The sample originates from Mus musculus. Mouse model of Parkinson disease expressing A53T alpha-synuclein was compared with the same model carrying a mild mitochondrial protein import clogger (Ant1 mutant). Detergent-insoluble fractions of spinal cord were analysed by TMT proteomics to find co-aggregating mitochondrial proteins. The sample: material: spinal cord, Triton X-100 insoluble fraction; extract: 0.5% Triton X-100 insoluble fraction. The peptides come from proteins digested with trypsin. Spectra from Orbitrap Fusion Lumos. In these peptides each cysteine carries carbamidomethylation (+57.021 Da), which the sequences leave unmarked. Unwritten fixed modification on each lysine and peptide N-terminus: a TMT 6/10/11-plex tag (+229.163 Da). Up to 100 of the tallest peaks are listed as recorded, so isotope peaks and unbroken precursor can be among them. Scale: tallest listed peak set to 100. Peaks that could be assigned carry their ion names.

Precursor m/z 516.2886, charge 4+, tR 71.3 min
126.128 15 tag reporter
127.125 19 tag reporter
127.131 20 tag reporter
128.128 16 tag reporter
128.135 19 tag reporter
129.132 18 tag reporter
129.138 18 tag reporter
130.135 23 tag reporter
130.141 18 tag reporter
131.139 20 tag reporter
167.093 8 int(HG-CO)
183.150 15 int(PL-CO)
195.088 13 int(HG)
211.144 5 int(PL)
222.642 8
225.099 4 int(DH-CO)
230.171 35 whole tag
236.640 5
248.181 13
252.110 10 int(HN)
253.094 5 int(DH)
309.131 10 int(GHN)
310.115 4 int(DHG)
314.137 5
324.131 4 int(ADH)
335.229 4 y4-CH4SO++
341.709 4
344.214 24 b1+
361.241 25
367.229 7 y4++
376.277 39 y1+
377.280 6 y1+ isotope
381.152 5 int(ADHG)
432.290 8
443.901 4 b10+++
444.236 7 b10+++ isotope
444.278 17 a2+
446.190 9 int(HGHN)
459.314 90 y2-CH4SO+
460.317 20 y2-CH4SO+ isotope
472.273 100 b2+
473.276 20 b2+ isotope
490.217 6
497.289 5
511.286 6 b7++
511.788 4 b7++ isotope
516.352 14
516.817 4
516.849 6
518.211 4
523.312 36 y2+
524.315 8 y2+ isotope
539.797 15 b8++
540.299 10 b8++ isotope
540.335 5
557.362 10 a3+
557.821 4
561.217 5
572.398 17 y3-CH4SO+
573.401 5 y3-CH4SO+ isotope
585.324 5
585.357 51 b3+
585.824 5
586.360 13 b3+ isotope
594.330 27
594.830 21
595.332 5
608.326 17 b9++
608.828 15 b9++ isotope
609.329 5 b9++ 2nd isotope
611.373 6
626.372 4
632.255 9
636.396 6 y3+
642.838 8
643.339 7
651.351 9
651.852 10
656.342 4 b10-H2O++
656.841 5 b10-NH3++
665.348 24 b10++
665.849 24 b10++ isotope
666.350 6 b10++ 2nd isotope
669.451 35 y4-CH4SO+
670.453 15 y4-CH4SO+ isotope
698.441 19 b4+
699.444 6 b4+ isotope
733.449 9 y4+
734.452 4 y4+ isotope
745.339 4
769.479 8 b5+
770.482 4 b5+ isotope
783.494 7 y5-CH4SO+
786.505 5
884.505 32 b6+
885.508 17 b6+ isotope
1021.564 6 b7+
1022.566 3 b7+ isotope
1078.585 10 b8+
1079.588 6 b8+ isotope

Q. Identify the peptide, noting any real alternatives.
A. NQLLADHGHNPLM[Oxidation]K
How sure: 99%

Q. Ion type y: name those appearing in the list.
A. y1, y2, y3 and y4.

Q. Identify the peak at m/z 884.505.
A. The identity of the m/z 884.505 peak is b6+: the first 6 residues (NQLLAD), charge 1+.

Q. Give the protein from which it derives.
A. Dedicator of cytokinesis protein 9 (Dock9, Q8BIK4), residues 1426 to 1439.